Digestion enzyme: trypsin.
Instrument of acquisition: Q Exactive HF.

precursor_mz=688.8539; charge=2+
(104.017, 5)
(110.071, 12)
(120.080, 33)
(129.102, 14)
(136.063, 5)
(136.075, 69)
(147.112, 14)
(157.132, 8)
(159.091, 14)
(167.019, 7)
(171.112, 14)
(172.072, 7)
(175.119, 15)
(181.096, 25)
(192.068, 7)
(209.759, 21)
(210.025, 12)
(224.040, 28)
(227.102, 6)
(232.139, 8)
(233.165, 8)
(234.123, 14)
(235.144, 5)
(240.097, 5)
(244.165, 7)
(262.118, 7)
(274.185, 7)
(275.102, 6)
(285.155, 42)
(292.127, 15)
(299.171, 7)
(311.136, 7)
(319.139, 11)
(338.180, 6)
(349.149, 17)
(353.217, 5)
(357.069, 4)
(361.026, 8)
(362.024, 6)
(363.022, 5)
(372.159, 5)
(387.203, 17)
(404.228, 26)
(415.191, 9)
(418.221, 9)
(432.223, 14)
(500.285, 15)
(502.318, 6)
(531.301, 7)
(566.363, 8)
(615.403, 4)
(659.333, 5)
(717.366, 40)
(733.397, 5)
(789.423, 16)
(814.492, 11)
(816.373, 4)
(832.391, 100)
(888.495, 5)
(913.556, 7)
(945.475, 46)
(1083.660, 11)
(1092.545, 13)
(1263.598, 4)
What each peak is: 175.119 [y1] | 232.139 [y2] | 418.221 [y3] | 531.301 [y4] | 832.391 [y7] | 945.475 [y8] | 1092.545 [y9] | 1263.598 [y11] | 171.112 [b2] | 285.155 [b3] | 432.223 [b4] | 415.191 [b4-NH3] | 404.228 [a4] | 172.072 [int. GN] | 234.123 [int. NF-CO] | 262.118 [int. NF] | 319.139 [int. GNF] | 120.080 [F immonium] | 159.091 [W immonium]
Suggested sequence: LGNFIN(deam)GELWGR
Est. probability: 0.99
Modifications: deamidation on N6 | Chemical formula: C63H93N17O18 | Monoisotopic mass: 1375.6884 Da | Backbone bonds with an ion: 9 of 11 | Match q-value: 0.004 | Order not shown by the fragments: N6-E8